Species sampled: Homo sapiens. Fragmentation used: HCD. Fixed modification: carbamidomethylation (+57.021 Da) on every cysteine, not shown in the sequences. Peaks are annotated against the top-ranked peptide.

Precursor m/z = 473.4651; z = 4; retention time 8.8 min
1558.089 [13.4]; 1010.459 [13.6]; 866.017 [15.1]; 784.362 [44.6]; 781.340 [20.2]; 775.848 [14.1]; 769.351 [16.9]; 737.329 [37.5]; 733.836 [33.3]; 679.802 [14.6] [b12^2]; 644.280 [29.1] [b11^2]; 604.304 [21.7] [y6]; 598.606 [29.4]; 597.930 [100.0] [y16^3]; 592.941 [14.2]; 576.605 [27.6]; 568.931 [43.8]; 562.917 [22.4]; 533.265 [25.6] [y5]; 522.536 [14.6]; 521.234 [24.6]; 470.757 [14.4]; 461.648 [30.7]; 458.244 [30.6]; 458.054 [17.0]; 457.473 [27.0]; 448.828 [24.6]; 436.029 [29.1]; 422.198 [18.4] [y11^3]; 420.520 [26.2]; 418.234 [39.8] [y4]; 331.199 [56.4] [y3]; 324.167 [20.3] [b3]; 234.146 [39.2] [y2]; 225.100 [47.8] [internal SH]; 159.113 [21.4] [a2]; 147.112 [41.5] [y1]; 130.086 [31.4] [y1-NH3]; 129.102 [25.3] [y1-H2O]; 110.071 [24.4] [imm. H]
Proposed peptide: VSHTSDM[Oxidation]HRGYADSPSK (confidence 0.99)
Chemical formula: C77H119N25O29S; Calculated monoisotopic mass: 1889.8326 Da; Precursor mass error: -0.7 ppm; Intensity explained: 49%; Backbone bonds with an ion: 9 of 16; Precursor neutral mass: 1889.831 Da